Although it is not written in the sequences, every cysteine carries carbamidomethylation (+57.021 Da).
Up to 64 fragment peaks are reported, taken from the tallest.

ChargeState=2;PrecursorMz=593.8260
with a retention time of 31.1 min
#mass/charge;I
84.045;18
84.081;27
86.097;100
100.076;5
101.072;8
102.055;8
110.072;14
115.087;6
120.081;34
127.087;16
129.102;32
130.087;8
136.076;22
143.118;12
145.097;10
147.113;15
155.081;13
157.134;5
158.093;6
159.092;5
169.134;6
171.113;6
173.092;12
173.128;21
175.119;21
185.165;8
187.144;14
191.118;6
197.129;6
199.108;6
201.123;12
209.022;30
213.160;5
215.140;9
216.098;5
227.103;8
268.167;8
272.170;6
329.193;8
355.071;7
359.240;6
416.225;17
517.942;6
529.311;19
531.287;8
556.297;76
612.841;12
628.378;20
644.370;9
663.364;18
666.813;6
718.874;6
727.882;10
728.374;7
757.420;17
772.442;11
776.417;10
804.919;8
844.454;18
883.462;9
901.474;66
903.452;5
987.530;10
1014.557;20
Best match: ATLGSEVLSGPR
P(correct): 99%
Mods: none
Molecular formula: C50H87N15O18
Theoretical neutral mass: 1185.6354 Da
Precursor mass error: +1.8 ppm
Matched intensity: 41%
Backbone bonds with an ion: 10 of 11
Taxon: Toxoplasma gondii
Observed mass: 1185.637 Da
Assigned peaks: {"84.045": "imm. E-H2O", "86.097": "imm. L/I", "102.055": "imm. E", "145.097": "a2", "155.081": "b2-H2O", "158.093": "y1-NH3", "173.092": "b2", "175.119": "y1", "268.167": "b3-H2O", "272.170": "y2", "329.193": "y3", "416.225": "y4", "529.311": "y5", "628.378": "y6", "757.420": "y7", "844.454": "y8", "883.462": "y9-H2O", "901.474": "y9", "1014.557": "y10"}

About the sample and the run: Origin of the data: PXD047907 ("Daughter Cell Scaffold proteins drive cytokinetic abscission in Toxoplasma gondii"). The sample analysed here came from Toxoplasma gondii GT1. The study characterises Daughter Cell Scaffold proteins (DCS1, DCS2, PP2A-B2/DCS3) needed for cytokinetic abscission in Toxoplasma gondii tachyzoites. HA-tagged auxin-degradable strains and the parental Tir1 strain were used in anti-HA co-immunoprecipitations, with input and bound fractions analysed by mass spectrometry to find interacting partners. Conditions of this sample: material: tachyzoites. The digesting enzyme was trypsin. Measurements were performed with Q Exactive as the instrument.